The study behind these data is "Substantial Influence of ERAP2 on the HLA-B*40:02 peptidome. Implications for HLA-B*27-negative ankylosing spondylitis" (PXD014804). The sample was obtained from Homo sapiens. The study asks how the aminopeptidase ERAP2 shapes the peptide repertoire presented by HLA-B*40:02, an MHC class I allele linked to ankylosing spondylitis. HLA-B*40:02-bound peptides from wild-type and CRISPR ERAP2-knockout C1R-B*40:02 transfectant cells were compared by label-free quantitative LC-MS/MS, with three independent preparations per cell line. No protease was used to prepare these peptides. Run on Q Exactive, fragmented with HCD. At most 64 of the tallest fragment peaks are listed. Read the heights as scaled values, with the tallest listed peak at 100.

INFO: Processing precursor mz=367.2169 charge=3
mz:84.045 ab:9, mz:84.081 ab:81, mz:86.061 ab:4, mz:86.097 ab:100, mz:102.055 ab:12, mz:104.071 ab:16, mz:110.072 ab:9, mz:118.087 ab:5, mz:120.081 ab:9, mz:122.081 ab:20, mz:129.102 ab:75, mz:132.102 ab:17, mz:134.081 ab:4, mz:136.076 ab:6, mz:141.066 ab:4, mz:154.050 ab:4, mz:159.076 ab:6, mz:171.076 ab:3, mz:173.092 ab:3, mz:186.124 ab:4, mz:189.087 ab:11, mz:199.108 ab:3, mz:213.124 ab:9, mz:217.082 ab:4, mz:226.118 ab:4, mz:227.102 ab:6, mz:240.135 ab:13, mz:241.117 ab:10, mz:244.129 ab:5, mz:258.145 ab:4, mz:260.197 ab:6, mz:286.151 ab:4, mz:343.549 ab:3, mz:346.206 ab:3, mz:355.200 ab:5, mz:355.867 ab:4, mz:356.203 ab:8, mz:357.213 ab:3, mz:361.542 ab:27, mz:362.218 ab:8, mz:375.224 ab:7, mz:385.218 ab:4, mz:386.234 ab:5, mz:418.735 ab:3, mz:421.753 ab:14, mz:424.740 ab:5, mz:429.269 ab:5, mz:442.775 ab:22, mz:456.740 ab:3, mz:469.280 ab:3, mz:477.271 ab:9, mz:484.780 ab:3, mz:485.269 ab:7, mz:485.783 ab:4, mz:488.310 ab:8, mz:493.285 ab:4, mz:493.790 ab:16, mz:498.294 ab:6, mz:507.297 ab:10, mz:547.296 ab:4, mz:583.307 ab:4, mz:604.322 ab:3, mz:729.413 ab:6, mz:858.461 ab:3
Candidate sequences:
  KEPEKLDKL, probability 99%
Mods: none | Precursor error: +0.4 ppm | Protein's organism: Homo sapiens | Order not shown by the fragments: K1-E2, E4-K5
Assignments: 132.102 is y1 | 260.197 is y2 | 375.224 is y3 | 488.310 is y4 | 421.753 is y7++ | 258.145 is b2 | 355.200 is b3 | 484.780 is b8++ | 357.213 is y3-H2O | 477.271 is y8-H2O++ | 240.135 is b2-H2O | 241.117 is b2-NH3 | 361.542 is precursor-NH3+++ | 583.307 is int(PEKLD) | 84.045 is immonium E-H2O | 84.081 is immonium K-NH3 | 86.097 is immonium L/I | 102.055 is immonium E